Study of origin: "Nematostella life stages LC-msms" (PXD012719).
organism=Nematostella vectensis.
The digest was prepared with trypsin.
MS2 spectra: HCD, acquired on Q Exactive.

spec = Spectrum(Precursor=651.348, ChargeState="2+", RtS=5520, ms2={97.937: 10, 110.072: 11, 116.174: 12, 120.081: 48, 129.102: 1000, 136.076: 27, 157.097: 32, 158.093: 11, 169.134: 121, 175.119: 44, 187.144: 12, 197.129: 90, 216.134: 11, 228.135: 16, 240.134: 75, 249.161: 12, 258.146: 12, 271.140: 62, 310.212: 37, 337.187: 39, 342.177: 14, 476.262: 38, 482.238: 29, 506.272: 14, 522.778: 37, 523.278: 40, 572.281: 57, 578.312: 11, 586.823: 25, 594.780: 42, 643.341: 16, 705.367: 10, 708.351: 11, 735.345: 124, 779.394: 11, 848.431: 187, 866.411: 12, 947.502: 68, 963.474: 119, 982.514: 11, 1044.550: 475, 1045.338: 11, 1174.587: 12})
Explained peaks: 1044.550 (y8); 848.431 (y6); 735.345 (y5); 169.134 (PV-CO internal); 963.474 (b8-NH3); 197.129 (PV internal); 240.134 (b2-H2O); 947.502 (y7); 572.281 (y4); 120.081 (F immonium); 175.119 (y1); 523.278 (y8++ isotope); 337.187 (b3-H2O); 310.212 (PVL internal); 522.778 (y8++); 482.238 (b8-NH3++); 136.076 (Y immonium); 586.823 (y9++); 258.146 (b2); 578.312 (y9-NH3++); 158.093 (y1-NH3)
What it could be:
- [+42.0106]-SKPVLYSYFR, probability 99%
Formula: C63H92N14O16 | Calculated mass: 1300.6816 Da | Matched intensity: 55% | Backbone bonds with an ion: 7 of 9 | Species: Nematostella vectensis | Observed mass: 1300.681 Da | Order not fixed by the main ion series: S7-F9